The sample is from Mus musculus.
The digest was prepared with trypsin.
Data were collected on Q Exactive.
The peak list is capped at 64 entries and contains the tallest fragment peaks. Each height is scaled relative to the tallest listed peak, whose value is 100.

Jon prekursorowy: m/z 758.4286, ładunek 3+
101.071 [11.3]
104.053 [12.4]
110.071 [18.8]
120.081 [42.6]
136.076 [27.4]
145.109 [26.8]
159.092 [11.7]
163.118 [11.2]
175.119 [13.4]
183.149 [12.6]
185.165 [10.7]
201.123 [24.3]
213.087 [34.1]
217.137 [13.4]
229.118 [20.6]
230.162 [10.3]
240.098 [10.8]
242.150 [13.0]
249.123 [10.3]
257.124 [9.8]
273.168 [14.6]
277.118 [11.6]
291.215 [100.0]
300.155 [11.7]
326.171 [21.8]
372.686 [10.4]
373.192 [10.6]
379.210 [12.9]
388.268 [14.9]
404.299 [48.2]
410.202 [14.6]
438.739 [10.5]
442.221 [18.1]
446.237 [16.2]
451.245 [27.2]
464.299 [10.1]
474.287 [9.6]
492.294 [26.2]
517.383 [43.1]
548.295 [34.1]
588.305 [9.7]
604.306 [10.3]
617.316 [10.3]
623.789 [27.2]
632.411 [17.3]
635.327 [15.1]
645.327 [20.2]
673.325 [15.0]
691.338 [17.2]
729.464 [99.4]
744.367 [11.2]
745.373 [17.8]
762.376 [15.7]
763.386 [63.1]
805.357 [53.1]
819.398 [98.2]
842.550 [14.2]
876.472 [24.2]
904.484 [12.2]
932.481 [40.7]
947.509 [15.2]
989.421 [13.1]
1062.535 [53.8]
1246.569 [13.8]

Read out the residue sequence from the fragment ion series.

With m/z 758.4286 and charge 3+, the precursor has a neutral mass of 2272.264 Da.

From a start of water plus a proton (19.018), the y ions read from the C-terminal end:
y1 291.215: +272.197 = K(+144.10)
y2 404.299: +113.084 = L/I
y3 517.383: +113.084 = L/I
y4 632.411: +115.028 = D
y5 729.464: +97.053 = P
y6 842.550: +113.086 = L/I
MH+ exceeds the last y ion by 1430.72, corresponding to a gap that this step does not resolve

b ions in order from the N-terminus, measured from a proton (1.007):
b1 273.168: +272.161 = Q with the terminal +144.10
b3 548.295: +275.127 = a mass that would fit F + Q
b4 635.327: +87.032 = S
b5 763.386: +128.059 = Q
b6 876.472: +113.086 = L/I
b7 947.509: +71.037 = A
b8 1062.535: +115.026 = D

Joining the ladders at b 1062.535 and y 842.550: 369.19 = a gap that this step does not resolve

Together the steps give [iTRAQ4plex]-Q{275.127}SQLAD{369.19}LPDLLK[iTRAQ4plex], with each open stretch written as its mass. I and L are not distinguished.

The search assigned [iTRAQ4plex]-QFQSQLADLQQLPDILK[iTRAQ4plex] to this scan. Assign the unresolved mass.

FQ weighs 275.127, for the gap of 275.127.
LQQ weighs 369.201, for the gap of 369.19.
Whole peptide: calculated 2272.267 Da, measured 2272.264.

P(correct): 0.99
Matched peaks:
* 101.071 = immonium Q
* 120.081 = immonium F
* 145.109 = tag ion
* 201.123 = internal DL-CO
* 213.087 = internal PD
* 229.118 = internal DL
* 242.150 = internal QL
* 257.124 = internal QQ
* 273.168 = b_1
* 291.215 = y_1
* 300.155 = internal LAD
* 326.171 = internal LPD
* 404.299 = y_2
* 517.383 = y_3
* 548.295 = b_3
* 617.316 = b_4-H2O
* 632.411 = y_4
* 635.327 = b_4
* 729.464 = y_5
* 745.373 = b_5-H2O
* 763.386 = b_5
* 842.550 = y_6
* 876.472 = b_6
* 947.509 = b_7
* 1062.535 = b_8